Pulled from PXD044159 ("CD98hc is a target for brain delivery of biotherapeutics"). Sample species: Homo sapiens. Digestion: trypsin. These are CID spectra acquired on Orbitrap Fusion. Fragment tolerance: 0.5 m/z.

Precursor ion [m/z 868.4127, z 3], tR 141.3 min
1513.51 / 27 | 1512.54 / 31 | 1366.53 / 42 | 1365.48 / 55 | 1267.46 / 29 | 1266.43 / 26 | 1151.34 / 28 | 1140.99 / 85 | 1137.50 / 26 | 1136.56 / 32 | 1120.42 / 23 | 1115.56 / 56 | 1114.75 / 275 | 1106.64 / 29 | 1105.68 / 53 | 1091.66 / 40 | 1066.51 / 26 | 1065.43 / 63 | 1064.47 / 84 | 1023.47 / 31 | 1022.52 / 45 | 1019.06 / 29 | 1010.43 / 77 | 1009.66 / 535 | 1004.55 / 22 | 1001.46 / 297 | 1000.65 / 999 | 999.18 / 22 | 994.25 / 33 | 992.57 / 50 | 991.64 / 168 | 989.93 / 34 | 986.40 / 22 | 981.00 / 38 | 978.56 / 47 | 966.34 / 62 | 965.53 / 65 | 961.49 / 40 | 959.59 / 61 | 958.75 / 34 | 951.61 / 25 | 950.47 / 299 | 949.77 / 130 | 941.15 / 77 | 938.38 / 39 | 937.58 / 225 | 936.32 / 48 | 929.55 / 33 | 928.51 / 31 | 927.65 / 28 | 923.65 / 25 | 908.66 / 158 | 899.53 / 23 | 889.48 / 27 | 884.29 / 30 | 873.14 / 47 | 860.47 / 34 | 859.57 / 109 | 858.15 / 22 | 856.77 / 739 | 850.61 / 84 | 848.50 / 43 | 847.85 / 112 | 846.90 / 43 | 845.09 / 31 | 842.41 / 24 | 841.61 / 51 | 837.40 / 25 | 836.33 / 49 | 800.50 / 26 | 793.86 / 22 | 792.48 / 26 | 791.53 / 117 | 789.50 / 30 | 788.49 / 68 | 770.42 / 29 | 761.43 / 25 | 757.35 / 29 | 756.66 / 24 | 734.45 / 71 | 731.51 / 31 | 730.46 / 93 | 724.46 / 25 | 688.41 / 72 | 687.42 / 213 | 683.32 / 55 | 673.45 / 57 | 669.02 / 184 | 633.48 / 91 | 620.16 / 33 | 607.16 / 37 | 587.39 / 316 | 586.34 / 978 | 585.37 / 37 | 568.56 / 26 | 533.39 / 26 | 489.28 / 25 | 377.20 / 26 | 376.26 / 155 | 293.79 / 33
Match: M(+15.99)QEAMTQEVSDVFSDTTTPIK(+229.16) 0.75 or MQEAM(+15.99)TQEVSDVFSDTTTPIK(+229.16) 0.15
The fragments leave the site open.
Protein's organism: Homo sapiens
Annotation, assuming the first: y1 +K(+229.16) = 376.26, y2 +I = 489.28, y3 +P = 586.34, y4 +T = 687.42, y5 +T = 788.49, y6 +T = 889.48, y7 +D = 1004.55, y16^2+ = 999.18, b5 = 607.16, b7 +TQ = 836.33, b10 +EVS = 1151.34, b11 +D = 1266.43, b11^2+ = 633.48, b12 +V = 1365.48, b13 +F = 1512.54, b16^2+ +SDT = 908.66, b18^2+ +TT = 1009.66, b20^2+ +PI = 1114.75, b14-H2O^2+ = 791.53, b17-H2O^2+ = 949.77, b18-H2O^2+ = 1000.65, b9 or y17^2+ = 1064.47, y3 isotope = 587.39, y4 isotope = 688.41, y5 isotope = 789.50, b7 isotope = 837.40, b12 isotope = 1366.53, b13 isotope = 1513.51